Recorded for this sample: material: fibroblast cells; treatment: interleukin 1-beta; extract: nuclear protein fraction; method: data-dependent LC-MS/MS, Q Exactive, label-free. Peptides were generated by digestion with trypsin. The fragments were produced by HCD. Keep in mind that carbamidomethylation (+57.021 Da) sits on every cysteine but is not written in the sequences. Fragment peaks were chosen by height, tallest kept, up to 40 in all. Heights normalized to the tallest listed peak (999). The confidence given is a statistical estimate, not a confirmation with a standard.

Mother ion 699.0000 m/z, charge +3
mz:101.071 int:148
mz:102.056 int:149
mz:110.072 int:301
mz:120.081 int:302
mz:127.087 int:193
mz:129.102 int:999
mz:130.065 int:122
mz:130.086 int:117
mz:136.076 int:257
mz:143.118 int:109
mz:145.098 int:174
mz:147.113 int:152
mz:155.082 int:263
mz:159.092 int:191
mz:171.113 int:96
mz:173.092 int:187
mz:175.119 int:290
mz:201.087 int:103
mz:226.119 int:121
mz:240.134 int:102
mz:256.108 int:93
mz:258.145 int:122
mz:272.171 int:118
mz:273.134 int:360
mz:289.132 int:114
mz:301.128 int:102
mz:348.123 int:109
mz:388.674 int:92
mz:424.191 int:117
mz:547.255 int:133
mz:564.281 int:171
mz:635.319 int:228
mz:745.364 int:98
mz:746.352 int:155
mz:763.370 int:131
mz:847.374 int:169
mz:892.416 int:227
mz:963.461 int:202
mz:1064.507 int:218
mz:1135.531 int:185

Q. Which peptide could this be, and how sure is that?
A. NWKAM[Oxidation]EALATAEQACKEK (good, 90%)

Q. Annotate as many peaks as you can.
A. 101.071 immonium Q; 102.056 immonium E; 129.102 y1-H2O; 130.086 y1-NH3; 145.098 internal AT-CO; 147.113 y1; 155.082 internal AT-H2O; 159.092 immonium W; 173.092 internal AT; 201.087 internal EA; 258.145 y2-H2O; 273.134 a2; 289.132 internal CK; 301.128 b2; 348.123 internal AM[Oxidation]E; 388.674 b6^2; 424.191 b7^2; 547.255 y4-NH3; 564.281 y4; 635.319 y5; 745.364 y6-H2O; 746.352 y6-NH3; 763.370 y6; 847.374 b7; 892.416 y7; 963.461 y8; 1064.507 y9; 1135.531 y10

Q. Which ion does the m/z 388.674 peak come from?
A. Identity of m/z 388.674: b6^2 - the first 6 residues (NWKAME), charge 2+.